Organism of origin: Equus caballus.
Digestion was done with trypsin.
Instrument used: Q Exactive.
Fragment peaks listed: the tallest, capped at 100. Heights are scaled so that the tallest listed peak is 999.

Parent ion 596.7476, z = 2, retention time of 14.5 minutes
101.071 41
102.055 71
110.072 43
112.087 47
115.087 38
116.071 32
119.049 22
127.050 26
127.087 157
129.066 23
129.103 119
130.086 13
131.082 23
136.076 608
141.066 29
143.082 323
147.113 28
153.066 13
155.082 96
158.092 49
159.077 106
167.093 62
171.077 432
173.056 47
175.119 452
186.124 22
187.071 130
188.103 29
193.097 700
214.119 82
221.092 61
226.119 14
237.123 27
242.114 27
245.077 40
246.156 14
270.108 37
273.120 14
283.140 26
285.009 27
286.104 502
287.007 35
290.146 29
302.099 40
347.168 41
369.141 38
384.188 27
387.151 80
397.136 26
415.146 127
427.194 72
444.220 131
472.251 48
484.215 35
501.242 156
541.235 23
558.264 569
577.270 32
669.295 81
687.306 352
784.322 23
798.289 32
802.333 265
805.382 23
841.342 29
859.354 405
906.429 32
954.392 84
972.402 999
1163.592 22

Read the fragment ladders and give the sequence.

With m/z 596.7476 and charge 2+, the precursor has a neutral mass of 1191.481 Da.

With water plus a proton (19.018) as the starting point, the y ladder from the C-terminus reads:
y1 175.119: +156.101 = R
y2 290.146: +115.027 = D
y3 347.168: +57.022 = G
y4 444.220: +97.052 = P
y5 501.242: +57.022 = G
y6 558.264: +57.022 = G
y7 687.306: +129.042 = E
y8 802.333: +115.027 = D
y9 859.354: +57.021 = G
y10 972.402: +113.048 = P(+15.99)
Subtracting the last y ion from MH+: 220.09 = a gap (could be G + Y, in either order)

So far the sequence reads {220.09}P[Oxidation]GDEGGPGDR, with masses in place of the unread parts.

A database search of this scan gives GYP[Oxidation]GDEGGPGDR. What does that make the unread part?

- GY: calculated 220.085, observed 220.09
Peptide mass: 1191.479 Da (calculated).

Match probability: 90%
Matched peaks:
ion	m/z
immonium E	102.06
immonium R-NH3	112.09
GP-CO internal	127.09
immonium Y	136.08
P[Oxidation]G-CO internal	143.08
GP internal	155.08
y1-NH3	158.09
EG-CO internal	159.08
P[Oxidation]G internal	171.08
GD internal	173.06
y1	175.12
EG internal	187.07
a2	193.10
b2	221.09
DE internal	245.08
PGD internal	270.11
y2-NH3	273.12
P[Oxidation]GD internal	286.10
y2	290.15
GDE internal	302.10
y3	347.17
P[Oxidation]GDE internal	415.15
y4-NH3	427.19
y4	444.22
y5-NH3	484.22
y5	501.24
y6-NH3	541.24
y6	558.26
y7-H2O	669.30
y7	687.31
y8-H2O	784.32
y8	802.33
y9-H2O	841.34
y9	859.35
y10-H2O	954.39
y10	972.40